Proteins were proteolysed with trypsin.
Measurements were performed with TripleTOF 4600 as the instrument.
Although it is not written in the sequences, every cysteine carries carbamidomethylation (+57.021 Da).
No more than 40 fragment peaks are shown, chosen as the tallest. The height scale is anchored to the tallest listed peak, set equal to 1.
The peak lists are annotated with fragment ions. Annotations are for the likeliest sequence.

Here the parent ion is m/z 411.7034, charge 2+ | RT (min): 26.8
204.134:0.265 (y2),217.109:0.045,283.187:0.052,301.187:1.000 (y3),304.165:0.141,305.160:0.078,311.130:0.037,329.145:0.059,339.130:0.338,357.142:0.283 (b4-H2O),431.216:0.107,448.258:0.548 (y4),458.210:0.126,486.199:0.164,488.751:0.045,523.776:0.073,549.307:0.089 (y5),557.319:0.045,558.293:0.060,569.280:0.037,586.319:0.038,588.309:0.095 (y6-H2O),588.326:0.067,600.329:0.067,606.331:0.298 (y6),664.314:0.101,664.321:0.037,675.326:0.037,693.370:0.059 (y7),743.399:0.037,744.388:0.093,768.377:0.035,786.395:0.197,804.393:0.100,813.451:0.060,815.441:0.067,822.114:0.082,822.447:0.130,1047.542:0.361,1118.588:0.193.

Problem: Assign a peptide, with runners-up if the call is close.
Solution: ESGTFPGK
Match probability: 0.99
Alternatives: -

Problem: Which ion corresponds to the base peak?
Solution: m/z 301.187 is y3: the last 3 residues (PGK), charge 1+.

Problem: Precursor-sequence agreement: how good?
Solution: Taking 411.7032 as the calculated m/z, the error equals +0.4 ppm.

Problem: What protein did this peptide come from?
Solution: Cytochrome c oxidase subunit (MGC82428, Q6NTR9), residues 78 to 85.